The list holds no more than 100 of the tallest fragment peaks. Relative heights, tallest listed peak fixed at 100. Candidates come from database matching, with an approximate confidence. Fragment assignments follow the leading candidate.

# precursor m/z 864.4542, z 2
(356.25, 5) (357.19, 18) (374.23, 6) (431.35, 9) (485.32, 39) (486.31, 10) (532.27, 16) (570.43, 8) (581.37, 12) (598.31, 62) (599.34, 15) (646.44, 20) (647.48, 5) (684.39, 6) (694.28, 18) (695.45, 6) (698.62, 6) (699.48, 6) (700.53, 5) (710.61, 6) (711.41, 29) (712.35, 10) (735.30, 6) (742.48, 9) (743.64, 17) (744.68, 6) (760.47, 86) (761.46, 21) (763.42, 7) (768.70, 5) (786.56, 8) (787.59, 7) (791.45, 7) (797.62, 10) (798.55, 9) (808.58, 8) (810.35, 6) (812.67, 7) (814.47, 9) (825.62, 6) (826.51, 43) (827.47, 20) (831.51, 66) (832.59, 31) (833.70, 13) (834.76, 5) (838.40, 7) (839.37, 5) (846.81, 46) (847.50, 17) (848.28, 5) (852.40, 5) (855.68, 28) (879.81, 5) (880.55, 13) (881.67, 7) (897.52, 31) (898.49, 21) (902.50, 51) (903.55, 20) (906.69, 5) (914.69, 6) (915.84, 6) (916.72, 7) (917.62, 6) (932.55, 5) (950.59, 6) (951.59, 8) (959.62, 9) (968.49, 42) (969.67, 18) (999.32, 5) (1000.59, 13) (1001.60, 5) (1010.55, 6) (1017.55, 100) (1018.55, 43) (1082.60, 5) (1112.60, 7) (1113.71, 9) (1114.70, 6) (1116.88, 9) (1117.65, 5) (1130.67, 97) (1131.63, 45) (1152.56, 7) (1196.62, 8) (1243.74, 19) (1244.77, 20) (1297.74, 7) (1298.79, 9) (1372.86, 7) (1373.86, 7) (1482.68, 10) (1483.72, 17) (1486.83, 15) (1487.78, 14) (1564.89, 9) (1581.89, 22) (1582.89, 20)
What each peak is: y4 (374.23), y5 +G (431.35), y6 +T (532.27), y7 +N (646.44), y8 +N (760.47), y9 +A (831.51), y10 +A (902.50), y11 +D (1017.55), y12 +L (1130.67), y13 +I (1243.74), y14 +E (1372.86), y15 +N (1486.83), b4 (485.32), b5 +I (598.31), b6 +L (711.41), b7 +D (826.51), b8 +A (897.52), b9 +A (968.49), b10 +N (1082.60), b11 +N (1196.62), b12 +T (1297.74), b15 +GGA (1482.68), b16 +V (1581.89), y4-NH3 (357.19), y8-H2O (742.48), y9-NH3 (814.47), y11-NH3 (1000.59), y12-H2O (1112.60), y12-NH3 (1113.71), b5-NH3 (581.37), b7-H2O (808.58), b8-NH3 (880.55), b9-H2O (950.59), b9-NH3 (951.59), b16-NH3 (1564.89), a5 (570.43), prec-H2O²⁺ (855.68), b4 M+1 (486.31), b5 M+1 (599.34), y7 M+1 (647.48), b6 M+1 (712.35), y8 M+1 (761.46), b7 M+1 (827.47), y9 M+1 (832.59), b8-NH3 M+1 (881.67), b8 M+1 (898.49), y10 M+1 (903.55), b9 M+1 (969.67), y11-NH3 M+1 (1001.60), y11 M+1 (1018.55), y12-NH3 M+1 (1114.70), y12 M+1 (1131.63), y14 M+1 (1373.86), y15 M+1 (1487.78), b16 M+1 (1582.89)
Best match: (+57.02)-LANEILDAANNTGGAVK
P(correct): 70%

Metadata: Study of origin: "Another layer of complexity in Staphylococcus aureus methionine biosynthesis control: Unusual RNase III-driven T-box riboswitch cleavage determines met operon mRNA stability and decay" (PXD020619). Organism(s): Staphylococcus aureus subsp. aureus str. Newman. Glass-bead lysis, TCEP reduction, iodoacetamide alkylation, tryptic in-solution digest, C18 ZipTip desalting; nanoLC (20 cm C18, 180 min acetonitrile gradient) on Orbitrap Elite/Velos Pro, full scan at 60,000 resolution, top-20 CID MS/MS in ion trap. Sample details: strain: Newman; material: cells; medium: chemically defined medium without methionine; treatment: methionine addition after methionine deprivation; dose: 10 mM methionine; time: 240 min after methionine addition; method: Orbitrap Elite, label-free. The proteins were cleaved with trypsin. For these spectra the fragmentation method was CID. MS2 resolution: low (0.5 m/z tolerance).